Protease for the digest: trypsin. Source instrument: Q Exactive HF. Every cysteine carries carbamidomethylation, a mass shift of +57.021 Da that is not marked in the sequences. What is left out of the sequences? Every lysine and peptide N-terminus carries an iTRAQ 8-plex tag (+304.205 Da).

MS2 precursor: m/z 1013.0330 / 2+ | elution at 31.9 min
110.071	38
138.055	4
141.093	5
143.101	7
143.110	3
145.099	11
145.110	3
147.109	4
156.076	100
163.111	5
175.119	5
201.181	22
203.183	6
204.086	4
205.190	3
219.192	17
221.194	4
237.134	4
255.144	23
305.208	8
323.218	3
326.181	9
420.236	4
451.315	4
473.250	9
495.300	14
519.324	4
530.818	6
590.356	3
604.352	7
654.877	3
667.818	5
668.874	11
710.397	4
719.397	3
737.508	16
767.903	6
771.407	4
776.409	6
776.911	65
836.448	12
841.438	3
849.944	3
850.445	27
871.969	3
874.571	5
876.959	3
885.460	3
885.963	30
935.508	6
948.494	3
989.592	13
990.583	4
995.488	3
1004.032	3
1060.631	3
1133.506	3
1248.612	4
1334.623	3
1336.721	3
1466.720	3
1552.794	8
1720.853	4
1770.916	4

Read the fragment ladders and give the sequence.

A neutral mass of 2024.051 Da follows from the precursor at m/z 1013.0330 with charge 2+.

y series, C-terminal residue first, counted from water plus a proton (19.018):
y1 156.076: +137.058 = H
y2 255.144: +99.068 = V
y3 326.181: +71.037 = A
y4 473.250: +147.069 = F
From the last y ion to the intact peptide (MH+): 1551.81 = an open gap

b fragments, read from the N-terminus, starting with one proton (1.007):
b1 737.508: +736.501 = K(+304.21) with the terminal +304.21
b2 874.571: +137.063 = H
b3 989.592: +115.021 = D
b4 1060.631: +71.039 = A
b? 1770.916: +710.285 = an open gap
Gap from the last b ion to MH+ - H2O: 236.13 = perhaps H + V (order unknown)

From b 1060.631, y 473.250 and the neutral mass: 492.18 = an open gap

Reading, N- to C-terminus: KHDA[492.18]FAVH (unresolved stretches are given as masses).

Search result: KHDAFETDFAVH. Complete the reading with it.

492.18: FETD, 492.186 by calculation
The peptide's calculated mass is 2024.058 Da.

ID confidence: 99%
Ions assigned: 110.071 -> immonium H; 156.076 -> y1; 237.134 -> y2-H2O; 255.144 -> y2; 326.181 -> y3; 473.250 -> y4; 668.874 -> b6 2+; 710.397 -> b7-H2O 2+; 719.397 -> b7 2+; 737.508 -> b1; 767.903 -> b8-H2O 2+; 776.911 -> b8 2+; 841.438 -> b9-H2O 2+; 850.445 -> b9 2+; 874.571 -> b2; 876.959 -> b10-H2O 2+; 885.963 -> b10 2+; 935.508 -> b11 2+; 989.592 -> b3; 1004.032 -> prec-H2O 2+; 1060.631 -> b4; 1770.916 -> b10